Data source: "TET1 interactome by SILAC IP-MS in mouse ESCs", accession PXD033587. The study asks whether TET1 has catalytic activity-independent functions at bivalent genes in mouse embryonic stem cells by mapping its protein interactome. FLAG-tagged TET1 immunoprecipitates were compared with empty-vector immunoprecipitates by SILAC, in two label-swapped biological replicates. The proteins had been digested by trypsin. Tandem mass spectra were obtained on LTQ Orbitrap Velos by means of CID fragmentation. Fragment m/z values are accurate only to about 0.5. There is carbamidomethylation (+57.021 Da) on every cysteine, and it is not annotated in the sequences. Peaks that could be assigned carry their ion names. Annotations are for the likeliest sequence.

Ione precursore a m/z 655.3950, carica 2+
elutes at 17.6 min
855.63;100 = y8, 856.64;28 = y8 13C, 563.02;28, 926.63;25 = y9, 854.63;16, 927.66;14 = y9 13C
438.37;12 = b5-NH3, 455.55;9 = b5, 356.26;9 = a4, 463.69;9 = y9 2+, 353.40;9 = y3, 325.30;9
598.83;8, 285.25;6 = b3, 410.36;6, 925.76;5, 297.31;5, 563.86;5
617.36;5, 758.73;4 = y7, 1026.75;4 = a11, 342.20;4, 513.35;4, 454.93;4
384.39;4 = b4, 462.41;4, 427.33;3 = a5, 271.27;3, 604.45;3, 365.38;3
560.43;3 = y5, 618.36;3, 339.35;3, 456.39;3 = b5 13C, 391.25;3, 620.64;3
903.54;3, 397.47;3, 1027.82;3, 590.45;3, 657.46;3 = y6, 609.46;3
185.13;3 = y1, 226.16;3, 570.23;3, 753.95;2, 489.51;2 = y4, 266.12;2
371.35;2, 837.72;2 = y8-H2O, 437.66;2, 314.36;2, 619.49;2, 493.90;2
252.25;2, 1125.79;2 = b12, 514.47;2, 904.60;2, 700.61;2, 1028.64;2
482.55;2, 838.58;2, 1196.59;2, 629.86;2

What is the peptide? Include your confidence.
LGNVAPTPAK[+8.0142]PAR[+10.0083]
Confidence: 0.99

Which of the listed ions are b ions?
b3, b4, b5 and b12.

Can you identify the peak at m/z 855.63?
The peak at m/z 855.63 comes from y8, that is, the last 8 residues (PTPAKPAR), charge 1+.

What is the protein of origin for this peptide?
Treacle protein (Tcof1, O08784), residues 242 to 254.

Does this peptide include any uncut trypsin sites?
No missed cleavages.